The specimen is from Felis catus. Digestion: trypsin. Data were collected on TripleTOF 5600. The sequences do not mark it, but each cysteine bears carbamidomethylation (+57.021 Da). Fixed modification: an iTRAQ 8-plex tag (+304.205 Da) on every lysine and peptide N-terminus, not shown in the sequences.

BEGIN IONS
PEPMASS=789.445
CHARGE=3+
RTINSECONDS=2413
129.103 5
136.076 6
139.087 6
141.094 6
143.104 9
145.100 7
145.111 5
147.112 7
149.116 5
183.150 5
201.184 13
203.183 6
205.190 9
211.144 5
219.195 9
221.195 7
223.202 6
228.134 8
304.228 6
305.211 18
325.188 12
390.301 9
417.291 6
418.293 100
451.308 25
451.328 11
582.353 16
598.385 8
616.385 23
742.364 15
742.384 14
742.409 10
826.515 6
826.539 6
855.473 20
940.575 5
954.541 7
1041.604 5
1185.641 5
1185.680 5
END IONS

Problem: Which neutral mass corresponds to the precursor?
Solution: Taking the proton mass 1.00728 off the m/z and then multiplying by 3 gives 2365.313 Da.

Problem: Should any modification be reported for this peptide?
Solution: Negative.

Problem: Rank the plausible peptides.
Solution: IPTPLNTSGVQVICMK
Match probability: 0.99
Runners-up: none

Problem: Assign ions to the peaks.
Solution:
* 183.150 = int PL-28
* 211.144 = int PL
* 228.134 = int LN
* 305.211 = tag ion
* 325.188 = int PLN
* 390.301 = a1
* 418.293 = b1
* 582.353 = y2
* 598.385 = b3-18
* 616.385 = b3
* 742.384 = y3
* 826.539 = b5
* 855.473 = y4
* 940.575 = b6
* 954.541 = y5
* 1041.604 = b7
* 1185.680 = b9

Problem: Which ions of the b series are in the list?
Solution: b1, b3, b5, b6, b7 and b9.